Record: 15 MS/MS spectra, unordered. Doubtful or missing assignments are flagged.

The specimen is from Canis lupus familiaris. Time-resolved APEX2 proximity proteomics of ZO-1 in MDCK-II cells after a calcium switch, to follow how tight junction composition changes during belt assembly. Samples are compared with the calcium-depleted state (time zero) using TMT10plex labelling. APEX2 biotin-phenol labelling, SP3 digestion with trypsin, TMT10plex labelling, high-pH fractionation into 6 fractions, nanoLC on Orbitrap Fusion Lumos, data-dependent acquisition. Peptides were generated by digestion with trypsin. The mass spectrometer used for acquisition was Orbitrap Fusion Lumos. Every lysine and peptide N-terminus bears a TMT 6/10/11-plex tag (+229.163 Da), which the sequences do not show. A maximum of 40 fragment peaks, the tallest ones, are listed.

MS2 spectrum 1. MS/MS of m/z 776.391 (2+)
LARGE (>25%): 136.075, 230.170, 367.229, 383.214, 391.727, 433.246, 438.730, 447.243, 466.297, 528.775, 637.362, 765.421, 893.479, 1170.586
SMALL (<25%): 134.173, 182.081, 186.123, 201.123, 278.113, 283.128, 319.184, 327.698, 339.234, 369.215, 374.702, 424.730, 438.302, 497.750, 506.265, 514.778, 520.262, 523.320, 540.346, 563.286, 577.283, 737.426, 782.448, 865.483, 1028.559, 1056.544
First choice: HVGNQQYNVTY (firm, 99%)
Identified fragments:
136.075 imm. Y
182.081 y1
201.123 int VT
230.170 tag ion
278.113 int YN
283.128 y2
339.234 a1
367.229 b1
374.702 b5-NH3++
383.214 b5++
438.302 a2
438.730 b6-NH3++
447.243 b6++
466.297 b2
520.262 b7-NH3++
523.320 b3
528.775 b7++
577.283 b8-NH3++
637.362 b4
737.426 a5
765.421 b5
865.483 a6
893.479 b6
1056.544 b7
1170.586 b8

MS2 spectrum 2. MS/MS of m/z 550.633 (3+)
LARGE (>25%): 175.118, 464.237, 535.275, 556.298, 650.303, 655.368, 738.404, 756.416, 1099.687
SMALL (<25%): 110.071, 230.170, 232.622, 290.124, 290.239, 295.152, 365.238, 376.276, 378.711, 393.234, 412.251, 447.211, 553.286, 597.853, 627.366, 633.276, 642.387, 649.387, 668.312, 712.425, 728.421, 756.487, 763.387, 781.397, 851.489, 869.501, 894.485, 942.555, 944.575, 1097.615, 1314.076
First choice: YYVTIIDAP[Oxidation]GHR (fair, 70%)
Identified fragments:
110.071 imm. H
175.118 y1
230.170 tag ion
295.152 y2-NH3
365.238 a1
393.234 b1
464.237 y4-H2O
553.286 y5
556.298 b2
627.366 a3
650.303 y6-H2O
655.368 b3
668.312 y6
728.421 a4
756.416 b4
763.387 y7-H2O
781.397 y7
851.489 b5-H2O
869.501 b5
894.485 y8
1097.615 b7

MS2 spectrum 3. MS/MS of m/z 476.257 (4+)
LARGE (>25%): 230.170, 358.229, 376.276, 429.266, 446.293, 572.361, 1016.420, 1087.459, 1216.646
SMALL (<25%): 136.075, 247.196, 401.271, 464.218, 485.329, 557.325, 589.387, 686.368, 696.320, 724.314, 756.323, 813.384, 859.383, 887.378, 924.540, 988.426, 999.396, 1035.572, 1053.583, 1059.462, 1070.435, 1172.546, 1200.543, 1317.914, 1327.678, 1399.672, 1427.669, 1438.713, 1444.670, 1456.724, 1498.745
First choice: QAQEYEALLNVK, carrying a calcium ion in place of two protons (+37.947 Da) at an undetermined site (good, 90%)
Identified fragments:
136.075 imm. Y
230.170 tag ion
358.229 b1
376.276 y1
401.271 a2
429.266 b2
557.325 b3
572.361 y3-NH3
589.387 y3
686.368 b4
988.426 a6
999.396 b6-NH3
1016.420 b6
1035.572 y7-H2O
1053.583 y7
1059.462 a7
1070.435 b7-NH3
1087.459 b7
1172.546 a8
1200.543 b8
1216.646 y8
1327.678 y9-H2O
1399.672 a10
1427.669 b10
1456.724 y10-NH3

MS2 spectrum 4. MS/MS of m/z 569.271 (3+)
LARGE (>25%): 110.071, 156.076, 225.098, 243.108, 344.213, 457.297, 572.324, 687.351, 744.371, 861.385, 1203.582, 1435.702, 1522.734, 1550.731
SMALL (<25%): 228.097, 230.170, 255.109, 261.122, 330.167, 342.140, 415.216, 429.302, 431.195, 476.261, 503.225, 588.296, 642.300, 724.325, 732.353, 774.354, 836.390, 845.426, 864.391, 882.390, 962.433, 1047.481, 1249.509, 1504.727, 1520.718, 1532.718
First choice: NIDDGTSDRPYSH (firm, 99%)
Identified fragments:
110.071 imm. H
156.076 y1
225.098 y2-H2O
230.170 tag ion
243.108 y2
261.122 int PY
330.167 y5++
344.213 b1
429.302 a2
431.195 y7++
457.297 b2
503.225 y4
572.324 b3
642.300 y5-NH3
687.351 b4
732.353 b11++
744.371 b5
774.354 y6
845.426 b6
861.385 y7
962.433 y8
1047.481 b8
1203.582 b9
1249.509 y11
1522.734 a12
1532.718 b12-H2O
1550.731 b12

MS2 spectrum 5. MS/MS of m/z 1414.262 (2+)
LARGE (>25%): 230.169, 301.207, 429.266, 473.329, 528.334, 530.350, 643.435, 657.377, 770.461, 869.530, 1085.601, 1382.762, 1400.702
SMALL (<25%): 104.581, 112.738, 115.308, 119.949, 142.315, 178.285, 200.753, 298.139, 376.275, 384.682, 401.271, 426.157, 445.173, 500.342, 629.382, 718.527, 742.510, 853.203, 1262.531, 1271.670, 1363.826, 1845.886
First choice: AQVEIVTDGEEPAEM[Oxidation]IQVLGPK (good, 85%) or AQVEIVTDGEEP[Oxidation]AEMIQVLGPK (speculative, 10%)
Too few site-determining ions to place the modification firmly.
Identified fragments (best match):
230.169 tag ion
298.139 int EPA
301.207 b1
376.275 y1
401.271 a2
429.266 b2
445.173 int PAEM[Oxidation]
473.329 y2
500.342 a3
528.334 b3
530.350 y3
629.382 a4
643.435 y4
657.377 b4
742.510 y5
770.461 b5
869.530 b6
1085.601 b8
1271.670 b10
1400.702 b11

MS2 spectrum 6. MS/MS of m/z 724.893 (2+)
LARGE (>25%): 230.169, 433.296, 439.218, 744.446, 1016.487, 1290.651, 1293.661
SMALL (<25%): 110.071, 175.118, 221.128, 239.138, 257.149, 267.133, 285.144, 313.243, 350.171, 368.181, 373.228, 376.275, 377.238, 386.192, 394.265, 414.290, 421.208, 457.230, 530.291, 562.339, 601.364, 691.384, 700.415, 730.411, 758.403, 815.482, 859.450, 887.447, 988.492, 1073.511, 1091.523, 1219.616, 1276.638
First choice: FH[Oxidation]VEEEGK (good, 90%)
Identified fragments:
110.071 imm. H
230.169 tag ion
376.275 y1
377.238 b1
433.296 y2
530.291 b2
562.339 y3
601.364 a3
691.384 y4
730.411 a4
758.403 b4
859.450 a5
887.447 b5
988.492 a6
1016.487 b6
1073.511 b7

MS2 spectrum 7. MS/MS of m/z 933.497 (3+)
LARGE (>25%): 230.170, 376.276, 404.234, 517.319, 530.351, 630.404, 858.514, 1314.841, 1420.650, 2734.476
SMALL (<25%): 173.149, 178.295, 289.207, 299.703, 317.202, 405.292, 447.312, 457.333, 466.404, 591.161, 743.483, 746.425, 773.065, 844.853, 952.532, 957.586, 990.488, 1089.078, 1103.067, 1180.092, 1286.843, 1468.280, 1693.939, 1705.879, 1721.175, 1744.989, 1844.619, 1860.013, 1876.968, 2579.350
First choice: SSILLDVKPW[Dioxidation]DDETDM[Oxidation]AK (good, 85%)
Identified fragments:
230.170 tag ion
289.207 a1
317.202 b1
376.276 y1
404.234 b2
447.312 y2
457.333 int VK
517.319 b3
530.351 y3-CH4SO
630.404 b4
743.483 b5
746.425 y5-CH4SO
858.514 b6
957.586 b7
990.488 y7-CH4SO
1103.067 b15++
1286.843 a8
1314.841 b8
1420.650 y10-CH4SO
1744.989 b11
1860.013 b12
1876.968 y12-CH4SO

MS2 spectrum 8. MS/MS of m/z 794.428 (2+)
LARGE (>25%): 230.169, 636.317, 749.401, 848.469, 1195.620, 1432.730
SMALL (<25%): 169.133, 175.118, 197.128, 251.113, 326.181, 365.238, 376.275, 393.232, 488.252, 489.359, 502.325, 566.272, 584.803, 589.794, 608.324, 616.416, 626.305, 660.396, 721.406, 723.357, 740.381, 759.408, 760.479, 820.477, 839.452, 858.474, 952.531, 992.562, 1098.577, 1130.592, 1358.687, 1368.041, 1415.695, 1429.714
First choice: YGGELVPH[Oxidation]FPAR (tentative, 60%) or YGGELVP[Oxidation]HFPAR (speculative, 15%)
Too few site-determining ions to place the modification firmly.
Identified fragments (best match):
169.133 int VP-CO
175.118 y1
197.128 int VP
230.169 tag ion
251.113 int PH[Oxidation]
326.181 y3-NH3
365.238 a1
393.232 b1
566.272 int PH[Oxidation]FPA
589.794 y11-NH3++
608.324 a4
626.305 y5-NH3
636.317 b4
721.406 a5
723.357 y6-NH3
740.381 y6
749.401 b5
820.477 a6
839.452 y7
848.469 b6
952.531 y8
1098.577 b8
1195.620 y11

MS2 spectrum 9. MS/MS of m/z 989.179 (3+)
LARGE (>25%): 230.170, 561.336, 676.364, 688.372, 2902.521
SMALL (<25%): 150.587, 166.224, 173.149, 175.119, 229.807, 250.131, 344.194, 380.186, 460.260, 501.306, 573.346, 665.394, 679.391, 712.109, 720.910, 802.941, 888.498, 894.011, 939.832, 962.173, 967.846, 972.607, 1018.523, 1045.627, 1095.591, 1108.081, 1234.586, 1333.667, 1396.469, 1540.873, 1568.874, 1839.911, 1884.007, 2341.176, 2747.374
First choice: TEIDKPSQM[Oxidation]QVTDVQDN[Deamidated]SISVR (firm, 98%)
Identified fragments:
175.119 y1
230.170 tag ion
344.194 y3-NH3
460.260 b2
561.336 y5
573.346 b3
676.364 y6
679.391 b8++
688.372 b4
967.846 precursor-CH4SO+++
1018.523 y9
1045.627 b5
1234.586 y11
1333.667 y12
1568.874 b10-CH4SO
1884.007 b13-CH4SO

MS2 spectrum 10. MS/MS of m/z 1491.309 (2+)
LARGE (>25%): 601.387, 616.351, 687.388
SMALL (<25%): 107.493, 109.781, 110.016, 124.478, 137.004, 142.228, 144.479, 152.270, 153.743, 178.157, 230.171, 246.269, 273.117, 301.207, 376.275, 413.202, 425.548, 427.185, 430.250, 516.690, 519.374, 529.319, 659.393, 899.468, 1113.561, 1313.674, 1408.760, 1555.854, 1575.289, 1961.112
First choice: no reliable match

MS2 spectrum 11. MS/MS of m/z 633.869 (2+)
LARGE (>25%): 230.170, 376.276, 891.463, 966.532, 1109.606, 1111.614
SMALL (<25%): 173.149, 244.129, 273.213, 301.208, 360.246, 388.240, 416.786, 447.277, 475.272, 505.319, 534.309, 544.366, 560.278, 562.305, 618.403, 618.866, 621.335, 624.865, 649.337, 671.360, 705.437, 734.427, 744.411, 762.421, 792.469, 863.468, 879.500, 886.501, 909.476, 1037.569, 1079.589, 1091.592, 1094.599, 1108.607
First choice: ASSSSLEK (firm, 99%)
Identified fragments:
230.170 tag ion
273.213 a1
301.208 b1
360.246 a2
376.276 y1
388.240 b2
447.277 a3
475.272 b3
505.319 y2
534.309 a4
562.305 b4
618.403 y3
624.865 precursor-H2O++
649.337 b5
705.437 y4
734.427 a6
744.411 b6-H2O
762.421 b6
792.469 y5
863.468 a7
879.500 y6
891.463 b7
966.532 y7

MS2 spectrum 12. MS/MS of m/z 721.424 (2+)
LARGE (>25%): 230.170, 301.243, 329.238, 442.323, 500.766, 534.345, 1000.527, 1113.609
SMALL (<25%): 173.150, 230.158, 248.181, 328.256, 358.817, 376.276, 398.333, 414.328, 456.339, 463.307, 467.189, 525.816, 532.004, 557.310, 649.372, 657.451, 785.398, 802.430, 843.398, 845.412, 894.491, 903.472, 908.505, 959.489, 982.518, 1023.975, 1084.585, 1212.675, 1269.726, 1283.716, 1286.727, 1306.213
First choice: VLPTH[Oxidation]DASK (good, 90%)
Identified fragments:
230.170 tag ion
301.243 a1
329.238 b1
376.276 y1
414.328 a2
442.323 b2
463.307 y2
467.189 int PTH[Oxidation]D
500.766 y7++
534.345 y3
557.310 y8++
649.372 y4
785.398 y5-NH3
802.430 y5
903.472 y6
908.505 b6
982.518 y7-H2O
1000.527 y7
1113.609 y8

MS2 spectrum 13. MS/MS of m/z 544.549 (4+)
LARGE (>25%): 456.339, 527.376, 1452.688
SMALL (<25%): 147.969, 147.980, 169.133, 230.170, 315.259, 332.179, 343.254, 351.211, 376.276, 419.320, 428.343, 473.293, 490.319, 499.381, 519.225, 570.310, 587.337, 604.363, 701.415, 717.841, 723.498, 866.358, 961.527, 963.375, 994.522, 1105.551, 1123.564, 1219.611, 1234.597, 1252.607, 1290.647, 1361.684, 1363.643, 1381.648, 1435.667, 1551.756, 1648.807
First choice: LIAPVAEEEAAIPNNK with a calcium ion in place of two protons (+37.947 Da) (unlocalised) (good, 90%)
Identified fragments:
230.170 tag ion
315.259 a1
343.254 b1
351.211 y4++
376.276 y1
428.343 a2
456.339 b2
473.293 y2-NH3
490.319 y2
499.381 a3
527.376 b3
587.337 y3-NH3
604.363 y3
701.415 y4
717.841 y11-H2O++
723.498 b5
1105.551 y8-H2O
1123.564 y8
1219.611 b9
1234.597 y9-H2O
1252.607 y9
1290.647 b10
1361.684 b11
1363.643 y10-H2O
1381.648 y10
1435.667 y11-NH3
1452.688 y11
1551.756 y12
1648.807 y13

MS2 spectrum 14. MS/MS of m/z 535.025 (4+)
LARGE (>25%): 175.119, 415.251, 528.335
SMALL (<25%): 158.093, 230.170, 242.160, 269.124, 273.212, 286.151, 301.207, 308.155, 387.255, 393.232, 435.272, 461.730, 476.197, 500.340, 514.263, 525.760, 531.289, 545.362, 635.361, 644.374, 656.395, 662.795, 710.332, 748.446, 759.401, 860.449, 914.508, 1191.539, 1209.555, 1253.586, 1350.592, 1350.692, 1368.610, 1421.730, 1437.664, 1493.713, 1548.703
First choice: ANLQIDQINTDLNLER with a calcium ion in place of two protons (+37.947 Da); the site is not settled (good, 90%)
Identified fragments:
158.093 y1-NH3
175.119 y1
230.170 tag ion
273.212 a1
286.151 y2-H2O
301.207 b1
387.255 a2
415.251 b2
500.340 a3
514.263 y4-NH3
528.335 b3
531.289 y4
644.374 y5
656.395 b4
759.401 y6
860.449 y7
1350.592 y11-H2O
1368.610 y11
1493.713 b11

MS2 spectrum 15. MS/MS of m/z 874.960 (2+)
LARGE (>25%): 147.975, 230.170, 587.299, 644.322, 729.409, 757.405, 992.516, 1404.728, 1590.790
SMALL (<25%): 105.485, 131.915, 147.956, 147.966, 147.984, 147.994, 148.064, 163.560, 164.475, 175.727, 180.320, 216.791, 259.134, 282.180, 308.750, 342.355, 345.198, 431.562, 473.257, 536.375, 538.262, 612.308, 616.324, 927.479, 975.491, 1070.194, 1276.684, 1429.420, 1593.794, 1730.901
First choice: DGANGIP[Oxidation]GPIGPP[Oxidation]GP[Oxidation]R (speculative, 35%) or DGANGIP[Oxidation]GPIGP[Oxidation]P[Oxidation]GPR (speculative, 35%)
Too few site-determining ions to place the modification firmly.
Identified fragments (best match):
230.170 tag ion
345.198 b1
473.257 b3
538.262 y5-NH3
587.299 b4
612.308 y6
616.324 a5
644.322 b5
729.409 a6
757.405 b6
927.479 b8
975.491 y10-NH3
992.516 y10
1404.728 b13